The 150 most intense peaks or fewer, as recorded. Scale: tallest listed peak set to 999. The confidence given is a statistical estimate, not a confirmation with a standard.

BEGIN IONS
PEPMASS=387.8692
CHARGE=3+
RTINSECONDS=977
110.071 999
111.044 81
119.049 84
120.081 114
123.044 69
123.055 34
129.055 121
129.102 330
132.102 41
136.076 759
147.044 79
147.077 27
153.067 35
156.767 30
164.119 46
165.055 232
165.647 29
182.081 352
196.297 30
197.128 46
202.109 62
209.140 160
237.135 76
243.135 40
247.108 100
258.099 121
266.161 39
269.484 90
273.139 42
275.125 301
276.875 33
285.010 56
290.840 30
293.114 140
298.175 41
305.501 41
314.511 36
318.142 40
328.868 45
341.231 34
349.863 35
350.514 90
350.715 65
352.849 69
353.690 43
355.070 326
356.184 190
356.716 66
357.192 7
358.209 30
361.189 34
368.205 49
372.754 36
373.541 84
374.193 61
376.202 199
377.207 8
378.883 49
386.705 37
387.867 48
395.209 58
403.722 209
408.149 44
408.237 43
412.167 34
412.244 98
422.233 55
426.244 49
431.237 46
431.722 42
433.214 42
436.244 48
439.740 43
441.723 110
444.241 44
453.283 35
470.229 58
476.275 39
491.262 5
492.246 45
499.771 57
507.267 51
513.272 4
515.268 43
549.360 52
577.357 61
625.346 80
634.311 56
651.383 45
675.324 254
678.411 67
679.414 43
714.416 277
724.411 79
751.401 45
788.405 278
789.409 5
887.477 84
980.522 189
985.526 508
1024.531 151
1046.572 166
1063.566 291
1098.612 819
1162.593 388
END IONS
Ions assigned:
182.08,y1+
675.32,y5+
788.41,y6+
887.48,y7+
444.24,y7++
1024.53,y8+
275.13,b2+
374.19,b3+
714.42,b6+
426.24,b7++
980.52,b8+
293.11,y2-H2O+
356.18,b3-H2O+
387.87,precursor+++
341.23,int. IAR
110.07,imm H
136.08,imm Y
789.41,y6+ 13C
Candidates, best first:
- HHVIARHEY | firm
Formula: C52H76N18O13
Error: +1.6 ppm
Bonds covered: 7 of 8
Protein: Protein Churchill (CHURC1, Q8WUH1)
Protein positions: 65-73
Organism: Homo sapiens
Measured neutral mass: 1160.586 Da
Residues the ladder does not order: A5-R6

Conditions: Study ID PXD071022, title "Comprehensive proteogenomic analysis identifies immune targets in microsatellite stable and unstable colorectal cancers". The biological material was derived from Homo sapiens. Sample conditions: material: primary tumor tissue (colon); clinical group: colorectal adenocarcinoma; extract: HLA class I peptides (W6/32 immunoprecipitation). Protease treatment was omitted before the peptides were measured. Analysis was carried out on Orbitrap Ascend.